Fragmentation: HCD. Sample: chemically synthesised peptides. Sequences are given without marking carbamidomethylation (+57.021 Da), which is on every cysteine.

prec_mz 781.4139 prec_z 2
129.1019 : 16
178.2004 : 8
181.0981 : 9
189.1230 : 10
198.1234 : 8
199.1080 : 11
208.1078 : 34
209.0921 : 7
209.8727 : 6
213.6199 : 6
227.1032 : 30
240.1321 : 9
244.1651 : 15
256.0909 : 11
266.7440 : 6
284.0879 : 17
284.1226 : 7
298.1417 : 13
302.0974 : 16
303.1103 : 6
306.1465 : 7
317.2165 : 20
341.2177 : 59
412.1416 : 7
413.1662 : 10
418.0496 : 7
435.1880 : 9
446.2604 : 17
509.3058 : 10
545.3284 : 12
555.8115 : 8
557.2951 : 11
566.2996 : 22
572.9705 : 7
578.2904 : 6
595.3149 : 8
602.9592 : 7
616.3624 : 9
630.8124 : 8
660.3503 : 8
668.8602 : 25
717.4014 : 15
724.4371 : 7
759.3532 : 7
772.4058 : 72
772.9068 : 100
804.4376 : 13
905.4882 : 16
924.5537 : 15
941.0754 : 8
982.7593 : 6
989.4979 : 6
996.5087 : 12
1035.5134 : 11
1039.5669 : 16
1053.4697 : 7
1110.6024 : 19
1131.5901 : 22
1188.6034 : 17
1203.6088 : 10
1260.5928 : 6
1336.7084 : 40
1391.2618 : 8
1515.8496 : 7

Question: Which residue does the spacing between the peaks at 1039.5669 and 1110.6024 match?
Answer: A residue mass of 71.0371, that of alanine (A), matches the observed gap of 71.0355.

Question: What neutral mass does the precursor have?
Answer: The expression (m/z − 1.00728) × 2 evaluates to 1560.813 Da.

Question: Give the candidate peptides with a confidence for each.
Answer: QPPEADSLSKPAPPK
Probability: 99%
Runners-up: n/a

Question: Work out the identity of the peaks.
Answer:
  129.10 y1-H2O
  198.12 a2
  199.11 int. PE-CO
  208.11 b2-H2O
  209.09 b2-NH3
  227.10 int. PE
  244.17 y2
  298.14 int. PEA
  306.15 b3-NH3
  341.22 y3
  413.17 int. PEAD
  435.19 b4-NH3
  509.31 y5
  555.81 y11++
  660.35 y13-NH3++
  668.86 y13++
  724.44 y7
  772.41 precursor-H2O++
  772.91 precursor-NH3++
  924.55 y9
  1035.51 b10-H2O
  1039.57 y10
  1110.60 y11
  1203.61 b12-H2O
  1336.71 y13

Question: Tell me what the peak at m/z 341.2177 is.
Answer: You are looking at y3 at m/z 341.2177, which corresponds to the last 3 residues (PPK), charge 1+.

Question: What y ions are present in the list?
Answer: y2, y3, y5, y7, y9, y10, y11 and y13.

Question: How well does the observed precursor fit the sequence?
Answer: Against the calculated m/z of 781.4147, the error is -1.0 ppm.

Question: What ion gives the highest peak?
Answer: The signal at m/z 772.9068 corresponds to precursor-NH3++, namely the whole peptide after loss of ammonia.